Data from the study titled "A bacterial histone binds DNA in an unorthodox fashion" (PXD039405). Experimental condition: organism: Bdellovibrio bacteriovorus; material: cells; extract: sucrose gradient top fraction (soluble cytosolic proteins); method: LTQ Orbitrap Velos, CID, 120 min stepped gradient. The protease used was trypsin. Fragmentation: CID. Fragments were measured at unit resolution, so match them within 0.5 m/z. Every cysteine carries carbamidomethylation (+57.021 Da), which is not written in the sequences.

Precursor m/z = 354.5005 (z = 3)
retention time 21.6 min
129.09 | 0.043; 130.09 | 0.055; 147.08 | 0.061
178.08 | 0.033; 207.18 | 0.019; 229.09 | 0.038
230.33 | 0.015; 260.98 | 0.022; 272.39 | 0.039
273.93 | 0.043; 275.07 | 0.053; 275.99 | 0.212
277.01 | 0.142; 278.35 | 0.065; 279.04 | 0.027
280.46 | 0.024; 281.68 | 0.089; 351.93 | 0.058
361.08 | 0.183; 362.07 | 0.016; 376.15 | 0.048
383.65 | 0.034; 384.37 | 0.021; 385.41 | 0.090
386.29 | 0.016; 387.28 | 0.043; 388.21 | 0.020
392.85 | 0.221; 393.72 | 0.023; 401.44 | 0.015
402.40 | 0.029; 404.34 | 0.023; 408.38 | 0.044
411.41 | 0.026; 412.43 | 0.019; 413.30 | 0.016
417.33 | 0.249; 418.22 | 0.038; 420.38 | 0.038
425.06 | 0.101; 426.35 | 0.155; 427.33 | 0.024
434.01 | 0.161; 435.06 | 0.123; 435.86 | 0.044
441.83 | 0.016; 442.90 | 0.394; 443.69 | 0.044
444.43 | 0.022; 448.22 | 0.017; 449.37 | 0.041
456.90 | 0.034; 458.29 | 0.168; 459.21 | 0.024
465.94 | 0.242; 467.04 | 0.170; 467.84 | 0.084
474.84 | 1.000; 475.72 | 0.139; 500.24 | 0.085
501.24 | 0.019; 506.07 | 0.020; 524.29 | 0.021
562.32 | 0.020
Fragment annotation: y1 at 147.08, b2 at 229.09, y4++ at 281.68, b3 at 385.41, b3 isotope at 386.29, b6++ at 392.85, y6++ at 417.33, y3 at 425.06, b7++ at 458.29, y7++ at 474.84, b4 at 500.24, b4 isotope at 501.24, y4 at 562.32
Matches: {"IDRDHM[Oxidation]MK": "fairly confident, 90%", "IDRDHMM[Oxidation]K": "doubtful, 10%"}
The site of the modification is ambiguous.
Formula: C42H72N14O14S2
Precursor error: +0.3 ppm
Explained intensity: 40%
Bond coverage: 7 of 7